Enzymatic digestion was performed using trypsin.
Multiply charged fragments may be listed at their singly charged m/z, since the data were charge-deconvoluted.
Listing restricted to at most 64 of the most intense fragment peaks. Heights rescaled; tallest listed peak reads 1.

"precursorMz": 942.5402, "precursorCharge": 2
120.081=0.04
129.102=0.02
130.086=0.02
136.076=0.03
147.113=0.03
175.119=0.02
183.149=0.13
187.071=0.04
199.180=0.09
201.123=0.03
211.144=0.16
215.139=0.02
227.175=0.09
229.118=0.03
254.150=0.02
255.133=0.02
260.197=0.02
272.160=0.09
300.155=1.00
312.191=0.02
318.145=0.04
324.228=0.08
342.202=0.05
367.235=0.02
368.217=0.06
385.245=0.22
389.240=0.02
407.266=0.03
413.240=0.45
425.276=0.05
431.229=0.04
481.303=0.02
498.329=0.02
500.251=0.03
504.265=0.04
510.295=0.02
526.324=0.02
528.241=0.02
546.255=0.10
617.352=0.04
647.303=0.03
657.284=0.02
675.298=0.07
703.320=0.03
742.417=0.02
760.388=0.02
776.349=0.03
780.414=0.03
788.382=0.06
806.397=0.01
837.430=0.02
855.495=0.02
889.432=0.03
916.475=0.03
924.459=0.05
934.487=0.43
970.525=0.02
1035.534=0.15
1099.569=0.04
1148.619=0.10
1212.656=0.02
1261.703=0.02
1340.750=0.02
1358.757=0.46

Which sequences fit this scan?
ADIIIPIITPGYLDEIK
Certainty: confident
Alternatives: none in contention

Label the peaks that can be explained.
129.102 -> y1-H2O+; 130.086 -> y1-NH3+; 136.076 -> Imm-Y; 147.113 -> y1+; 183.149 -> int IP-CO; 187.071 -> b2+; 199.180 -> int II-CO; 201.123 -> int DI-CO; 211.144 -> int IP; 215.139 -> int IT; 227.175 -> int II; 229.118 -> int DI; 260.197 -> y2+; 272.160 -> a3+; 300.155 -> b3+; 312.191 -> int ITP; 318.145 -> int PGY; 324.228 -> int IIP; 342.202 -> int DII; 385.245 -> a4+; 389.240 -> y3+; 413.240 -> b4+; 425.276 -> int PIIT; 431.229 -> int PGYL; 498.329 -> a5+; 504.265 -> y4+; 526.324 -> b5+; 546.255 -> int PGYLD; 617.352 -> y5+; 675.298 -> int PGYLDE; 780.414 -> y6+; 837.430 -> y7+; 916.475 -> y8-H2O+; 934.487 -> y8+; 1035.534 -> y9+; 1148.619 -> y10+; 1261.703 -> y11+; 1340.750 -> y12-H2O+; 1358.757 -> y12+

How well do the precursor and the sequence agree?
Calc. m/z 942.5401, error +0.1 ppm.

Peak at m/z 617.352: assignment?
What appears at m/z 617.352 is y5+, namely the last 5 residues (LDEIK), charge 1+.

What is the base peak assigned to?
The annotation at m/z 300.155 is b3+, which stands for the first 3 residues (ADI), charge 1+.